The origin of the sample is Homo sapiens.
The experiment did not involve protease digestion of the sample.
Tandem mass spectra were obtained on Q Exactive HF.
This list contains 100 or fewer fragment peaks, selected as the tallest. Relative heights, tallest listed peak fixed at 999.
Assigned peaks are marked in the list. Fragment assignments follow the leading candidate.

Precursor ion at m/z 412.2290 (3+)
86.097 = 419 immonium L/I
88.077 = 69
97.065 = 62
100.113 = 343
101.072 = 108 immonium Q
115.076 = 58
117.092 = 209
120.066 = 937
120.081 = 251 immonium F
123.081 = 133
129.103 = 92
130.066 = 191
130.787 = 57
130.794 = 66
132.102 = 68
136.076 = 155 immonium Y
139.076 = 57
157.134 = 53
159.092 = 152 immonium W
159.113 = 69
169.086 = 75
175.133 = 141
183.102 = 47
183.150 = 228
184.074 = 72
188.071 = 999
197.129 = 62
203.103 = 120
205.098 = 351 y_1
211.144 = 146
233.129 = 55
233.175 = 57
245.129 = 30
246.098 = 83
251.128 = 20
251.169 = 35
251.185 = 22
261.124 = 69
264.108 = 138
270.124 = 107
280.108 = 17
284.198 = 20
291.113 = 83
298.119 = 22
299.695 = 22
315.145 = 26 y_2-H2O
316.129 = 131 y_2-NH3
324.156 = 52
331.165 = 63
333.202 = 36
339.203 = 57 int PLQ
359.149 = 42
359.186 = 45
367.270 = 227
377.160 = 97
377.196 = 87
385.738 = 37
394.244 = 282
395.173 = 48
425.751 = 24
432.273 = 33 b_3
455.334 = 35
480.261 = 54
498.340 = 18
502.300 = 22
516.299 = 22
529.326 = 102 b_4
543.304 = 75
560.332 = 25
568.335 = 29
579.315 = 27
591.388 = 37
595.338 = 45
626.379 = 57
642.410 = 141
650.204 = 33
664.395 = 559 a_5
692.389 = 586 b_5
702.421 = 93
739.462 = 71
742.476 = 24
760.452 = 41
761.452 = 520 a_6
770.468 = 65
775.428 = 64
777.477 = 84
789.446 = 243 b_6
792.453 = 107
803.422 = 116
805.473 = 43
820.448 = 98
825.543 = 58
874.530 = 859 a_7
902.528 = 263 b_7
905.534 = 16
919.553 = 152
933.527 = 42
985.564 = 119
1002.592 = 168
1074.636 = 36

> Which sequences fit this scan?
#1 RKFPYPLQW, probability 0.99